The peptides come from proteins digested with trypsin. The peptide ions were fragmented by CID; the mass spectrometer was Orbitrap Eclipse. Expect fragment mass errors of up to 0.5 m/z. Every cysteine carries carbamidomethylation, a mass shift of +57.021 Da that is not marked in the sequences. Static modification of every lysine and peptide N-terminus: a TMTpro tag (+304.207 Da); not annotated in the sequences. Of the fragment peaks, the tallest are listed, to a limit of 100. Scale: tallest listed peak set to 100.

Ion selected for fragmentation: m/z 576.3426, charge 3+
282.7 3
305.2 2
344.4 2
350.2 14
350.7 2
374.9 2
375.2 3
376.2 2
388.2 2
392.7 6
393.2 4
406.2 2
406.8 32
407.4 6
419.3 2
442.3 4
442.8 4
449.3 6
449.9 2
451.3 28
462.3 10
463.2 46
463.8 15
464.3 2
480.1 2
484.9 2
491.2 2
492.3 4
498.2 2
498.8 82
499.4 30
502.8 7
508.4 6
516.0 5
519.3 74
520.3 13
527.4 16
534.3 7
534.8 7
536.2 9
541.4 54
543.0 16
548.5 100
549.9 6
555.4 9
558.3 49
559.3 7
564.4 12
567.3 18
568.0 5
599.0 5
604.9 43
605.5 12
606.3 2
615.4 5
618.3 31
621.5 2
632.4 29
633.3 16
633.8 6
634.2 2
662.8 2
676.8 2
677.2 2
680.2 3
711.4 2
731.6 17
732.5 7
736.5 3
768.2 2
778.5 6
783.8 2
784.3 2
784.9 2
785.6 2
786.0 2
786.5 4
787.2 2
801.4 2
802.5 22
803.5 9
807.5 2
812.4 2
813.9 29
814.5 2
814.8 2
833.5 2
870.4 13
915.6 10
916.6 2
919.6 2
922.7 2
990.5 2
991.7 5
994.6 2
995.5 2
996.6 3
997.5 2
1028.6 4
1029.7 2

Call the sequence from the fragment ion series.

Precursor (3+) at m/z 576.3426: neutral mass 1726.006 Da.

y ladder, read from the C-terminal end, beginning with water plus a proton (19.018):
y ion 375.2: +356.2 = a gap, left open
y ion 462.3: +87.1 = S
y ion 519.3: +57.0 = G
y ion 632.4: +113.1 = L/I
y ion 731.6: +99.2 = V
y ion 802.5: +70.9 = A
y ion 915.6: +113.1 = L/I
y ion 1028.6: +113.0 = L/I
Delta mass, final y ion to intact peptide (MH+): 698.4 = a gap, left open

Reading the b ions from the N-terminus, with a proton (1.007) as the start:
b1 442.3: +441.3 = H with the terminal +304.21
b ion 996.6: +554.3 = a gap, left open

b 442.3 plus y 1028.6 differs from the neutral mass plus two protons by 257.1 = possibly A + W, or C(+57.02) + P, or E + Q, or R + T

Putting the steps together: H<257.1>LLAVLGS<356.2>. This is not a full sequence. L stands for leucine or isoleucine, which have the same mass.

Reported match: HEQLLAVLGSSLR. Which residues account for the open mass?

Gap 257.1 -> EQ (257.101)
Gap 356.2 -> SLR (356.217)
Its calculated mass is 1726.006 Da, and the precursor gives 1726.006.

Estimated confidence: 99%
Explained peaks:
- b3 2+, 350.2
- y3, 375.2
- b4 2+, 406.8
- b1, 442.3
- y4, 462.3
- b5 2+, 463.2
- b6 2+, 498.8
- y5, 519.3
- y5 13C, 520.3
- b7 2+, 548.5
- b8 2+, 604.9
- y6, 632.4
- y7, 731.6
- y7 13C, 732.5
- y8, 802.5
- y8 13C, 803.5
- y9, 915.6
- y9 13C, 916.6
- b6, 996.6
- b6 13C, 997.5
- y10, 1028.6
- y10 13C, 1029.7